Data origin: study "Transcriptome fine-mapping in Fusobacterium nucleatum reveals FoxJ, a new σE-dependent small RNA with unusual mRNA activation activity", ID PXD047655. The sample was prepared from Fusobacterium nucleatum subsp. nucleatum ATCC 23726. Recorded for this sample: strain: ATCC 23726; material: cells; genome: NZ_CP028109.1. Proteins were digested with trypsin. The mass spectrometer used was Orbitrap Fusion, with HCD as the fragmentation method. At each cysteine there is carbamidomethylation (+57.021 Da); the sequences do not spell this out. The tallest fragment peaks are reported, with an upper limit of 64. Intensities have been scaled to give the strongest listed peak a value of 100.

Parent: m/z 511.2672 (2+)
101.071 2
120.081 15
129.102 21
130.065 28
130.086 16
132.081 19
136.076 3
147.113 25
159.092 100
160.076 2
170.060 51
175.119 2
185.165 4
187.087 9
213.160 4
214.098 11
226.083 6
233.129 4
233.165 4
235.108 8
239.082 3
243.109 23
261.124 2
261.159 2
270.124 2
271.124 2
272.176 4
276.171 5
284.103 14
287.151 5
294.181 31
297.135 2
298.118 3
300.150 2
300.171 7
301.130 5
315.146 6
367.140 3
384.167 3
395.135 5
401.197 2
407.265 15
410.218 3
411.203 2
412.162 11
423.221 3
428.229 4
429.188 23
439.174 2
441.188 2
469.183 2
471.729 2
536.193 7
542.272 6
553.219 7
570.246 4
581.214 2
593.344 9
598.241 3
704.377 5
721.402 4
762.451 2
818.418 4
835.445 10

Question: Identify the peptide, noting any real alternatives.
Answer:
1. WNQWLFK - 99%

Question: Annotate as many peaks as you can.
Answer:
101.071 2 imm(Q)
120.081 15 imm(F)
129.102 21 y1-H2O
130.065 28 unknown
130.086 16 y1-NH3
132.081 19 unknown
136.076 3 unknown
147.113 25 y1
159.092 100 imm(W)
160.076 2 unknown
170.060 51 unknown
175.119 2 unknown
185.165 4 unknown
187.087 9 unknown
213.160 4 unknown
214.098 11 unknown
226.083 6 unknown
233.129 4 unknown
233.165 4 int(LF-CO)
235.108 8 unknown
239.082 3 unknown
243.109 23 int(NQ)
261.124 2 unknown
261.159 2 int(LF)
270.124 2 unknown
271.124 2 unknown
272.176 4 int(WL-CO)
276.171 5 y2-H2O
284.103 14 b2-NH3
287.151 5 int(QW-CO)
294.181 31 y2
297.135 2 unknown
298.118 3 unknown
300.150 2 unknown
300.171 7 int(WL)
301.130 5 b2
315.146 6 int(QW)
367.140 3 unknown
384.167 3 unknown
395.135 5 unknown
401.197 2 a3
407.265 15 y3
410.218 3 unknown
411.203 2 unknown
412.162 11 b3-NH3
423.221 3 unknown
428.229 4 int(QWL)
429.188 23 b3
439.174 2 unknown
441.188 2 unknown
469.183 2 unknown
471.729 2 unknown
536.193 7 unknown
542.272 6 int(NQWL)
553.219 7 unknown
570.246 4 unknown
581.214 2 unknown
593.344 9 y4
598.241 3 b4-NH3
704.377 5 y5-NH3
721.402 4 y5
762.451 2 unknown
818.418 4 y6-NH3
835.445 10 y6

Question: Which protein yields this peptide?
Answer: Leucine--tRNA ligase (leuS, Q8RIQ3), residues 135 to 141.

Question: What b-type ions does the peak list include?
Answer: b2 and b3.